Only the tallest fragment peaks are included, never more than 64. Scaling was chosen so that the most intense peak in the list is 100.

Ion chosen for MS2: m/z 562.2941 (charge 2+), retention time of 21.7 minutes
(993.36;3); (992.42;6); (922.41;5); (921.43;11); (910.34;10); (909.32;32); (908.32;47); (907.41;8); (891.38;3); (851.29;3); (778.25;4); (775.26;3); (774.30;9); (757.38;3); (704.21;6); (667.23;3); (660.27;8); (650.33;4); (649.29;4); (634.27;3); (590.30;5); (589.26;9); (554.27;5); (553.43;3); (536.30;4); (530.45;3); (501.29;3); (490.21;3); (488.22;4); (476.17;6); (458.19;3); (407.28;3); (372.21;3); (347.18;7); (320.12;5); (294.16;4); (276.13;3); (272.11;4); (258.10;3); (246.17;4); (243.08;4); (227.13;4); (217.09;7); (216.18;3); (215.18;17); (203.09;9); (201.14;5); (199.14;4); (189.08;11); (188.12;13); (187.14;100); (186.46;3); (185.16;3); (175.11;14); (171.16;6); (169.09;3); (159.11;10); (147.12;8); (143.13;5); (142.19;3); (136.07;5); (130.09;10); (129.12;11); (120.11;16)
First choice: MAFNATLEVK
Conf.: 99%
Could also be: nothing close
PTMs: none
Molecular formula: C50H82N12O15S
Monoisotopic mass: 1122.5743 Da
Matched intensity: 23%
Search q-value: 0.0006
Organism: Drosophila melanogaster
Order not shown by the fragments: L7-E8
Matched peaks:
(993.36;3) y9 M+1; (992.42;6) y9; (922.41;5) y8 M+1; (921.43;11) y8; (910.34;10) ?; (909.32;32) ?; (908.32;47) ?; (907.41;8) ?; (891.38;3) ?; (851.29;3) ?; (778.25;4) ?; (775.26;3) y7 M+1; (774.30;9) y7; (757.38;3) y7-NH3; (704.21;6) ?; (667.23;3) ?; (660.27;8) y6; (650.33;4) ?; (649.29;4) ?; (634.27;3) ?; (590.30;5) ?; (589.26;9) y5; (554.27;5) ?; (553.43;3) ?; (536.30;4) ?; (530.45;3) ?; (501.29;3) ?; (490.21;3) ?; (488.22;4) y4; (476.17;6) ?; (458.19;3) ?; (407.28;3) ?; (372.21;3) ?; (347.18;7) ?; (320.12;5) ?; (294.16;4) ?; (276.13;3) ?; (272.11;4) ?; (258.10;3) ?; (246.17;4) y2; (243.08;4) ?; (227.13;4) ?; (217.09;7) ?; (216.18;3) ?; (215.18;17) ?; (203.09;9) b2; (201.14;5) ?; (199.14;4) ?; (189.08;11) ?; (188.12;13) ?; (187.14;100) ?; (186.46;3) ?; (185.16;3) ?; (175.11;14) a2; (171.16;6) ?; (169.09;3) ?; (159.11;10) ?; (147.12;8) y1; (143.13;5) ?; (142.19;3) ?; (136.07;5) ?; (130.09;10) ?; (129.12;11) y1-H2O; (120.11;16) immonium F

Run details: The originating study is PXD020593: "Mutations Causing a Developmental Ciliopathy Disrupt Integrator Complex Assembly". Organisms in this study: Drosophila melanogaster and Homo sapiens. Proteolysis: trypsin. Instrument of acquisition: Orbitrap Fusion. The fragment scans are low resolution (about ±0.5 m/z).